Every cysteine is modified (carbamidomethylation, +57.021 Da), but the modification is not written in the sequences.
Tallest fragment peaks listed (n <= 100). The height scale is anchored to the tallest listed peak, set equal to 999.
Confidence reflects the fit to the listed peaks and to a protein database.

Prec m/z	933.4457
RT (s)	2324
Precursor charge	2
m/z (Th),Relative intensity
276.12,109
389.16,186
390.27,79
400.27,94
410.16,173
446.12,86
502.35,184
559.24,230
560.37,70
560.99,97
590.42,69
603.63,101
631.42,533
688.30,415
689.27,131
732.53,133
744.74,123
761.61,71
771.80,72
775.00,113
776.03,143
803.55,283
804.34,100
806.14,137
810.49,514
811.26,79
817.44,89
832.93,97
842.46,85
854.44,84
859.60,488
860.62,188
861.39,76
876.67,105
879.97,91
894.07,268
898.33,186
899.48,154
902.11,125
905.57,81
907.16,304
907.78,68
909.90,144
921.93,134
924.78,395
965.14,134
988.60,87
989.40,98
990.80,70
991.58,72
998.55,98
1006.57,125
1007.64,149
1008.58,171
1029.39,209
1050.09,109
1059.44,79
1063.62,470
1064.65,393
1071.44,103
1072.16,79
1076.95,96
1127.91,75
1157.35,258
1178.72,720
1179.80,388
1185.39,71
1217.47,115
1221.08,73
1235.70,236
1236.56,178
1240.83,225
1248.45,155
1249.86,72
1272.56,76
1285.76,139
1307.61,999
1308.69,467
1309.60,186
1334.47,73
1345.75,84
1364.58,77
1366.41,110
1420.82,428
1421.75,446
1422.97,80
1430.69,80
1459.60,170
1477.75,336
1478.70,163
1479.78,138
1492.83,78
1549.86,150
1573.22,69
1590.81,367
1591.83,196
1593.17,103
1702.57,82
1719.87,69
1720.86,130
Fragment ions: 276.12 -> y2, 502.35 -> y4, 631.42 -> y5, 859.60 -> y7, 1006.57 -> y8, 1063.62 -> y9, 1178.72 -> y10, 1307.61 -> y11, 1420.82 -> y12, 775.00 -> y14^2, 810.49 -> y15^2, 446.12 -> b5, 559.24 -> b6, 688.30 -> b7, 803.55 -> b8, 1007.64 -> b10, 1235.70 -> b12, 1364.58 -> b13, 1477.75 -> b14, 1590.81 -> b15, 1719.87 -> b16, 988.60 -> y8-18, 842.46 -> b9-18, 989.40 -> b10-18, 924.78 -> precursor-18^2, 560.37 -> b6 M+1, 689.27 -> b7 M+1, 860.62 -> y7 M+1, 1064.65 -> y9 M+1, 1179.80 -> y10 M+1, 1236.56 -> b12 M+1, 1308.69 -> y11 M+1, 1421.75 -> y12 M+1, 1478.70 -> b14 M+1, 1591.83 -> b15 M+1
Ranking:
* DMAGALEDGFDIEIIEK - 99%
PTMs: none
Elemental formula: C81H128N18O30S
Calculated mass: 1864.8764 Da
Mass error: +0.2 ppm
Intensity explained: 57%
Bonds covered: 13 of 16
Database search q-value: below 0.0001
Protein: 4-hydroxy-tetrahydrodipicolinate reductase (dapB, A0AAC9QUP7)
Position in protein: 125-141
Organism: Eubacterium limosum

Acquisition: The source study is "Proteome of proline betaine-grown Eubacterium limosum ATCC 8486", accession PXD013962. The sample derives from Eubacterium limosum. Experimental condition: strain: ATCC 8486; material: cells; medium: defined medium with 50 mM proline betaine; treatment: growth substrate proline betaine. Proteolysis: trypsin. Recorded on Orbitrap Fusion. The fragment scans are low resolution (about ±0.5 m/z).